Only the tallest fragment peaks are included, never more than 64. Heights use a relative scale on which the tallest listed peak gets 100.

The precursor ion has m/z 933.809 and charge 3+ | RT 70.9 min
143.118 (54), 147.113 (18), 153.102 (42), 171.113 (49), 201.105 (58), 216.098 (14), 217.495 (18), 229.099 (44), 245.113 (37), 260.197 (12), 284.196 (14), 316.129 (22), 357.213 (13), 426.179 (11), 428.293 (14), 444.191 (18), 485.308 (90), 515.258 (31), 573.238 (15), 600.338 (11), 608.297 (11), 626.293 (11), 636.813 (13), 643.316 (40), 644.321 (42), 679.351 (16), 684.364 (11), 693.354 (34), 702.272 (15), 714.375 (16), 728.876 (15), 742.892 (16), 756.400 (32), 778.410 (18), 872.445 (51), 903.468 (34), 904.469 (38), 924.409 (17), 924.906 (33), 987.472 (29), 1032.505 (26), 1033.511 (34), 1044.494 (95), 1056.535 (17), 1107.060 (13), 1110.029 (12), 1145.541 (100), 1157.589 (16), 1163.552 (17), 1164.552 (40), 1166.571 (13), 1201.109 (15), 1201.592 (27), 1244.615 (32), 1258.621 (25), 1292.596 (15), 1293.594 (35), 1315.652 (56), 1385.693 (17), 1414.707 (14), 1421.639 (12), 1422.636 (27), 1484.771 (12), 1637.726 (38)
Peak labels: 147.113 (y1 +K); 260.197 (y2 +L); 428.293 (y4 +PA); 485.308 (y5 +G); 600.338 (y6 +D); 714.375 (y7 +N); 872.445 (y9 +GT); 987.472 (y10 +D); 1044.494 (y11 +G); 1145.541 (y12 +T); 1244.615 (y13 +V); 1315.652 (y14 +A); 1414.707 (y15 +V); 1056.535 (y21^2); 1107.060 (y22^2 +T); 1157.589 (y23^2 +T); 1201.109 (y24^2 +S); 1258.621 (y25^2 +D); 171.113 (b2 +GI); 284.196 (b3 +I); 1385.693 (b13); 693.354 (b13^2); 1484.771 (b14 +V); 742.892 (b14^2); 778.410 (b15^2 +A); 153.102 (b2-18); 143.118 (a2); 216.098 (internal TN)
Proposed sequence: GIIDSTTGEQRQVVAVTGDGTNDGPALK
How sure: very strong, 99%
Modifications: none; Matched intensity: 50%; Bond coverage: 19 of 27; Neutral mass: 2798.405 Da; Stretches of unproven order: G1-I2, G8-V13, G20-T21, P25-A26

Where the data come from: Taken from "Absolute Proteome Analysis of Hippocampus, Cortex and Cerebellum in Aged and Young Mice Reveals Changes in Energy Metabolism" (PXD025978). The biological material was derived from Mus musculus. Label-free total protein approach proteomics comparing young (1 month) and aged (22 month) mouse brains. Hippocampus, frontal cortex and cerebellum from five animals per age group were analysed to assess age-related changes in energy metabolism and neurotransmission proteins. Sample conditions: strain: C57BL/10J; extract: SDS lysate, MED FASP LysC and trypsin digest. Protein cleavage by trypsin. The fragmentation method was HCD, and the measurements were made on Q Exactive HF.